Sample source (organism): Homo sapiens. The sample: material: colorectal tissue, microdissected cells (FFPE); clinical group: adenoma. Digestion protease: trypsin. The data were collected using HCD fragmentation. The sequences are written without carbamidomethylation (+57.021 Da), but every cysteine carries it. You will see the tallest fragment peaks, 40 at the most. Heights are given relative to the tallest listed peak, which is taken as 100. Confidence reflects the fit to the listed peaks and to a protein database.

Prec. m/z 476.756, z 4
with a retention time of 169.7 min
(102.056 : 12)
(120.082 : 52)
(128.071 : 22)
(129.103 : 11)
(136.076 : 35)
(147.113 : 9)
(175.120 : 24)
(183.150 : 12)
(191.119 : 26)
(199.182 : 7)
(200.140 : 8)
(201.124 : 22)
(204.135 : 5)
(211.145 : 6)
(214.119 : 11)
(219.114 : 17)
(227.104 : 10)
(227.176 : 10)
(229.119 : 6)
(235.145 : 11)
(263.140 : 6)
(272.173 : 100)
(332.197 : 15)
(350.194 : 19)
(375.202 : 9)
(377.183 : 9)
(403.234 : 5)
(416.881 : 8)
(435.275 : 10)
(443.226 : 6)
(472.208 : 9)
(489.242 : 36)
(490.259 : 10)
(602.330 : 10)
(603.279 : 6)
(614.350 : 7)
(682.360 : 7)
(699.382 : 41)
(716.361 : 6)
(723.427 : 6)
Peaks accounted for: 147.113 y1, 204.135 y2, 375.202 y4, 489.242 y5, 602.330 y6, 699.382 y7, 350.194 y7^2, 219.114 b2, 332.197 b3, 403.234 b4, 716.361 b7, 129.103 y1-18, 682.360 y7-17, 191.119 a2, 183.150 internal LP-28, 211.145 internal LP, 214.119 internal VN, 227.104 internal PE, 235.145 internal YV-28, 263.140 internal YV, 377.183 internal YVN, 603.279 internal PEYVN, 102.056 E immonium, 120.082 F immonium, 136.076 Y immonium
Peptide candidates:
1. AFLASPEYVNLPINGNGK: 0.99
Molecular formula: C87H134N22O26 | Share of listed intensity explained: 60% | Bonds covered: 10 of 17 | Species: Homo sapiens | Neutral mass: 1902.995 Da | Order not fixed by the main ion series: A1-F2, S5-E7, Y8-L11, G15-N16